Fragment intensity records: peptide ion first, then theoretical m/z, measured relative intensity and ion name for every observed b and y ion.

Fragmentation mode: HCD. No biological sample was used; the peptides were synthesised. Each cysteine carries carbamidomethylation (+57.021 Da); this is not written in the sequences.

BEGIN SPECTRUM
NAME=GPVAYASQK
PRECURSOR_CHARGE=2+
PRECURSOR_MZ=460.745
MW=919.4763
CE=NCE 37
766.409 | 14.0 "y7" / 667.341 | 39.0 "y6" /
596.304 | 22.0 "y5" / 433.241 | 20.0 "y4" /
362.203 | 31.0 "y3" / 334.174 | 5.0 "y6++" /
325.187 | 5.0 "b4" / 275.171 | 11.0 "y2" /
254.150 | 14.0 "b3" / 155.081 | 100.0 "b2" /
147.113 | 10.0 "y1"
END SPECTRUM

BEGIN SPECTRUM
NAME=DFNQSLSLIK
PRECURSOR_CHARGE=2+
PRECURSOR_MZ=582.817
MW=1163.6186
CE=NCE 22
1018.520 | 13.0 "b9" / 905.436 | 9.0 "b8" /
902.531 | 91.0 "y8" / 792.352 | 4.0 "b7" /
788.488 | 40.0 "y7" / 705.320 | 11.0 "b6" /
660.429 | 100.0 "y6" / 592.236 | 12.0 "b5" /
573.397 | 17.0 "y5" / 525.303 | 10.0 "y9++" /
505.204 | 23.0 "b4" / 460.313 | 51.0 "y4" /
451.769 | 71.0 "y8++" / 377.146 | 17.0 "b3" /
373.281 | 19.0 "y3" / 263.103 | 68.0 "b2" /
260.197 | 48.0 "y2" / 147.113 | 54.0 "y1"
END SPECTRUM

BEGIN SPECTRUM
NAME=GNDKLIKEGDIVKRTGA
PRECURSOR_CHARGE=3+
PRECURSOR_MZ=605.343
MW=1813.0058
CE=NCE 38
1286.743 | 7.0 "y12" / 1173.659 | 19.0 "y11" /
1070.548 | 7.0 "b10" / 1045.564 | 51.0 "y10" /
916.521 | 55.0 "y9" / 898.499 | 7.0 "b8" /
859.500 | 13.0 "y8" / 821.978 | 7.0 "y15++" /
769.457 | 5.0 "b7" / 764.464 | 12.0 "y14++" /
744.473 | 48.0 "y7" / 700.417 | 34.0 "y13++" /
643.875 | 44.0 "y12++" / 641.362 | 25.0 "b6" /
631.389 | 100.0 "y6" / 587.333 | 67.0 "y11++" /
535.777 | 18.0 "b10++" / 532.320 | 93.0 "y5" /
528.278 | 36.0 "b5" / 523.285 | 16.0 "y10++" /
458.764 | 16.0 "y9++" / 449.753 | 5.0 "b8++" /
430.253 | 4.0 "y8++" / 415.194 | 9.0 "b4" /
404.225 | 26.0 "y4" / 372.740 | 17.0 "y7++" /
316.198 | 11.0 "y6++" / 287.099 | 12.0 "b3" /
248.124 | 3.0 "y3" / 172.072 | 22.0 "b2"
END SPECTRUM

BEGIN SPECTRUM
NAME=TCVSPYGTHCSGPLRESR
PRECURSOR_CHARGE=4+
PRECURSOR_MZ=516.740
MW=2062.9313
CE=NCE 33
852.400 | 18.0 "y15++" / 808.884 | 47.0 "y14++" /
760.357 | 72.0 "y13++" / 678.826 | 89.0 "y12++" /
650.315 | 14.0 "y11++" / 599.791 | 24.0 "y10++" /
568.602 | 54.0 "y15+++" / 539.591 | 100.0 "y14+++" /
531.261 | 20.0 "y9++" / 507.241 | 23.0 "y13+++" /
452.886 | 11.0 "y12+++" / 451.246 | 5.0 "y8++" /
433.879 | 2.0 "y11+++" / 400.196 | 9.0 "y10+++" /
391.194 | 2.0 "y3" / 361.154 | 3.0 "b3" /
262.151 | 15.0 "y2" / 262.086 | 35.0 "b2" /
175.119 | 3.0 "y1"
END SPECTRUM

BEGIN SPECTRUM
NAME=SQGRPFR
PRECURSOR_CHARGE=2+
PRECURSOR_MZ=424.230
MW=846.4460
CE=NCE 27
673.342 | 44.3 "b6" / 632.363 | 9.8 "y5" /
526.273 | 3.3 "b5" / 429.220 | 39.4 "b4" /
419.240 | 100.0 "y3" / 380.714 | 9.8 "y6++" /
322.187 | 3.3 "y2" / 316.685 | 14.8 "y5++" /
288.174 | 4.9 "y4++" / 273.119 | 4.9 "b3" /
216.098 | 63.9 "b2" / 175.119 | 75.4 "y1"
END SPECTRUM

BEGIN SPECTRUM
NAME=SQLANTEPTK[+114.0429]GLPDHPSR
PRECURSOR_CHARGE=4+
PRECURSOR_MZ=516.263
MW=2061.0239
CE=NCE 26
878.448 | 4.0 "y8" / 867.432 | 5.0 "y15++" /
831.913 | 14.0 "y14++" / 774.892 | 13.0 "y13++" /
724.368 | 8.0 "y12++" / 708.342 | 20.0 "y6" /
659.847 | 100.0 "y11++" / 616.318 | 40.0 "y16+++" /
615.310 | 5.0 "b6" / 611.320 | 9.0 "y10++" /
578.624 | 24.0 "y15+++" / 560.797 | 4.0 "y9++" /
554.945 | 12.0 "y14+++" / 514.262 | 2.0 "b5" /
496.263 | 7.0 "y4" / 483.248 | 2.0 "y12+++" /
440.234 | 43.0 "y11+++" / 439.728 | 4.0 "y8++" /
400.219 | 5.0 "b4" / 374.200 | 2.0 "y9+++" /
359.204 | 8.0 "y3" / 354.675 | 12.0 "y6++" /
329.182 | 9.0 "b3" / 248.635 | 3.0 "y4++" /
216.098 | 48.0 "b2"
END SPECTRUM

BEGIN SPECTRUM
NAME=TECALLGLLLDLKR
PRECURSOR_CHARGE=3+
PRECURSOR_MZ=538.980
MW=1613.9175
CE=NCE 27
1153.767 | 2.0 "y10" / 1040.683 | 6.0 "y9" /
927.599 | 14.0 "y8" / 870.577 | 3.0 "y7" /
858.439 | 3.0 "b8" / 757.493 | 12.0 "y6" /
745.355 | 3.0 "b7" / 692.921 | 100.0 "y12++" /
644.409 | 15.0 "y5" / 612.906 | 25.0 "y11++" /
577.387 | 16.0 "y10++" / 575.249 | 2.0 "b5" /
531.325 | 9.0 "y4" / 520.845 | 16.0 "y9++" /
464.303 | 13.0 "y8++" / 462.165 | 2.0 "b4" /
435.792 | 2.0 "y7++" / 416.298 | 3.0 "y3" /
391.128 | 4.0 "b3" / 379.250 | 4.0 "y6++" /
322.708 | 2.0 "y5++" / 303.214 | 1.0 "y2" /
231.098 | 30.0 "b2" / 175.119 | 3.0 "y1"
END SPECTRUM

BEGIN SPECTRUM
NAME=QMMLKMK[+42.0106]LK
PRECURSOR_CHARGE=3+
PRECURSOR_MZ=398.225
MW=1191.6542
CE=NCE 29
933.562 | 2.0 "y7" / 802.522 | 21.0 "y6" /
763.366 | 4.0 "b6" / 689.438 | 59.0 "y5" /
561.343 | 100.0 "y4" / 532.805 | 9.0 "y8++" /
523.782 | 3.0 "b8++" / 467.285 | 40.0 "y7++" /
430.302 | 44.0 "y3" / 401.765 | 35.0 "y6++" /
345.223 | 41.0 "y5++" / 281.175 | 3.0 "y4++" /
260.197 | 25.0 "y2" / 260.106 | 2.0 "b2" /
147.113 | 26.0 "y1"
END SPECTRUM

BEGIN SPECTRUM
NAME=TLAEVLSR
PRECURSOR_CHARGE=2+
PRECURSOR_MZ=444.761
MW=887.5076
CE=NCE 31
787.467 | 4.0 "y7" / 674.383 | 100.0 "y6" /
603.346 | 22.0 "y5" / 474.303 | 18.0 "y4" /
415.219 | 1.0 "b4" / 375.235 | 7.0 "y3" /
286.176 | 4.0 "b3" / 262.151 | 3.0 "y2" /
215.139 | 22.0 "b2" / 175.119 | 5.0 "y1"
END SPECTRUM

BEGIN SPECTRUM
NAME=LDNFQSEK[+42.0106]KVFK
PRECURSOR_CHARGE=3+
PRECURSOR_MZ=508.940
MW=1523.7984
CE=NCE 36
1182.652 | 8.0 "y9" / 1035.583 | 26.0 "y8" /
907.525 | 100.0 "y7" / 820.493 | 20.0 "y6" /
706.364 | 18.0 "y11++" / 691.450 | 31.0 "y5" /
648.851 | 12.0 "y10++" / 591.830 | 21.0 "y9++" /
521.345 | 28.0 "y4" / 518.295 | 3.0 "y8++" /
490.230 | 2.0 "b4" / 454.266 | 8.0 "y7++" /
393.250 | 25.0 "y3" / 346.229 | 3.0 "y5++" /
343.161 | 9.0 "b3" / 294.181 | 61.0 "y2" /
229.118 | 38.0 "b2" / 147.113 | 41.0 "y1"
END SPECTRUM